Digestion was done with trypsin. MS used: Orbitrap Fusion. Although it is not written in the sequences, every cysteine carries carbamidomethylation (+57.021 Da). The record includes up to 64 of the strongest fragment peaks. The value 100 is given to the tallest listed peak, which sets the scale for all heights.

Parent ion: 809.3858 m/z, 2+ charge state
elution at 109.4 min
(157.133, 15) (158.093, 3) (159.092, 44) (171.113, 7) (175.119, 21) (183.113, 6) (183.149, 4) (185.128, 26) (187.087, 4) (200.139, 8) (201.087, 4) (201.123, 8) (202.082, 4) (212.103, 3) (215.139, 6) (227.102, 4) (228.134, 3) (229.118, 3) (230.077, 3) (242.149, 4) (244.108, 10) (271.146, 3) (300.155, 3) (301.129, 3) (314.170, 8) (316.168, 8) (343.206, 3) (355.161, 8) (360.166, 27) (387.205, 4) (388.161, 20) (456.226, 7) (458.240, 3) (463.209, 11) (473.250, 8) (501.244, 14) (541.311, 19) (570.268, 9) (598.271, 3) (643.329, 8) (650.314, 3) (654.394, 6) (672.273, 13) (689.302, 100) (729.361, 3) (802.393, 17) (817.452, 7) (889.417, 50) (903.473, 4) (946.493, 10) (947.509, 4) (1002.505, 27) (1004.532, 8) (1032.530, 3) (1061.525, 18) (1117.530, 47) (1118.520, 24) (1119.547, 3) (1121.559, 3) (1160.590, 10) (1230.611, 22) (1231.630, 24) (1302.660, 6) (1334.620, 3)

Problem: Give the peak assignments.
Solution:
175.12,y1 +R
463.21,y3 +QC
689.30,y5 +PE
802.39,y6 +I
889.42,y7 +S
1002.51,y8 +L
1117.53,y9 +D
1230.61,y10 +L
202.08,b3 +SGG
388.16,b4 +W
501.24,b5 +L
729.36,b7 +DL
158.09,y1-NH3
672.27,y5-NH3
360.17,a4
473.25,a5
183.11,LS-H2O internal
201.12,LS internal
227.10,PE internal
229.12,LD internal
244.11,GW internal
301.13,GGW internal
355.16,PEQ internal
159.09,immonium W

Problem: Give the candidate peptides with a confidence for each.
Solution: SGGWLDLSIPEQCR - 99%

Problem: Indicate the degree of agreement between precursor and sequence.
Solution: The theoretical value, m/z 809.3881, yields a relative error of -2.9 ppm.

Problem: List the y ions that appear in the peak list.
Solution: y1, y3, y5, y6, y7, y8, y9 and y10.

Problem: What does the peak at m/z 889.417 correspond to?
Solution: Peak m/z 889.417 -> y7: the last 7 residues (SIPEQCR), charge 1+.